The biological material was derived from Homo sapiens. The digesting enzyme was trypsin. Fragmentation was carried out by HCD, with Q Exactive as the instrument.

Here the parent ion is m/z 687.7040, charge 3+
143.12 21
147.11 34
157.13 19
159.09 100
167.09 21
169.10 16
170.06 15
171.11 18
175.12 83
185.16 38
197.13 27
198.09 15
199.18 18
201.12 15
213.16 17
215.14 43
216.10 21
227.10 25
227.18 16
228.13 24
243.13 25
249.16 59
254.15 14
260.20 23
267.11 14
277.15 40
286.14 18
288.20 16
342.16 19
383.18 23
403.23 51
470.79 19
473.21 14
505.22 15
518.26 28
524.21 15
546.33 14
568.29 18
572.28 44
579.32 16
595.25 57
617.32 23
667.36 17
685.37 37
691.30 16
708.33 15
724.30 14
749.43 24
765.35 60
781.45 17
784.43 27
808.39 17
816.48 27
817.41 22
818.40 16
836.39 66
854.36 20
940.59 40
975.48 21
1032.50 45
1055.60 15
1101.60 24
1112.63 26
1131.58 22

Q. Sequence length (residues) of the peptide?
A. Number of residues: 20.

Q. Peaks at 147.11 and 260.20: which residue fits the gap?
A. Gap: 113.09 | Match: leucine or isoleucine (L/I) | Residue mass: 113.08

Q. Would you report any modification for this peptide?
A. None to report.

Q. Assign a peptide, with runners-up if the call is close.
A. HEAGEALGAIGDPEVLEILK
Certainty: 99%

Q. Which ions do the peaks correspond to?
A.
m/z 836.39: b9
m/z 765.35: b8
m/z 595.25: b6
m/z 147.11: y1
m/z 1112.63: y10
m/z 260.20: y2
m/z 383.18: b8 2+
m/z 470.79: y8 2+
m/z 286.14: int. IGD
m/z 808.39: a9
m/z 198.09: b4 2+
m/z 524.21: b5
m/z 1055.60: y9
m/z 708.33: b7
m/z 267.11: b2

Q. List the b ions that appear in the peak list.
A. b2, b4, b5, b6, b7, b8 and b9.

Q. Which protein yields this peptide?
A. Deoxyhypusine hydroxylase (DOHH, Q9BU89), residues 89 to 108.